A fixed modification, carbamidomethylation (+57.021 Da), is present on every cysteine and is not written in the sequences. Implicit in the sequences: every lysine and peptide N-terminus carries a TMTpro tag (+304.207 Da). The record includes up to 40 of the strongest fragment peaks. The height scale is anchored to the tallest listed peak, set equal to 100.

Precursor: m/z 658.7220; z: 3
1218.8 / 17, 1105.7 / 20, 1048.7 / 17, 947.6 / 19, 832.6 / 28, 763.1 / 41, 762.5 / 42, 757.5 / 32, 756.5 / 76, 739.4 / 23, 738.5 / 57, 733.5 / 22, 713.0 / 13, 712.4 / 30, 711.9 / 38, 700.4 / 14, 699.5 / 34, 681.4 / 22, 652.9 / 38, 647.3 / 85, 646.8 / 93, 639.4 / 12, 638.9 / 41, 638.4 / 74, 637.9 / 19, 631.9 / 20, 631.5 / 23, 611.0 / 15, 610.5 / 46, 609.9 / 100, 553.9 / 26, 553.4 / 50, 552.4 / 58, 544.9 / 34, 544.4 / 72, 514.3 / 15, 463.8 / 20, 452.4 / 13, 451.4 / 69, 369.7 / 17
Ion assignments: {"y1 +K": 451.4, "y2 +T": 552.4, "y3 +M[Oxidation]": 699.5, "y4 +G": 756.5, "y6++ +GI": 463.8, "y7++ +T": 514.3, "b4": 733.5, "b5 +V": 832.6, "b6 +D": 947.6, "b7 +T": 1048.7, "b8 +G": 1105.7, "b9 +I": 1218.8, "b9++": 609.9, "b10++ +G": 638.4, "b11++ +M[Oxidation]": 711.9, "b12++ +T": 762.5, "y3-H2O": 681.4, "b8-H2O++": 544.4, "precursor-H2O+++": 652.9, "y1 13C": 452.4, "y3 13C": 700.4, "y4 13C": 757.5}
Sequence: TLTLVDTGIGM[Oxidation]TK 50%; TLTIVDTGIGM[Oxidation]TK 50%
Precursor neutral mass: 1973.144 Da

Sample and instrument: The sample was obtained from Macaca mulatta. The sample: run type: fraction series; material: seminal fluid; mixed conditions: pre-THC, moderate THC, heavy THC and post-discontinuation samples plus pooled reference. For digestion, trypsin was used. Spectra from Orbitrap Fusion. Fragments were measured at unit resolution, so match them within 0.5 m/z.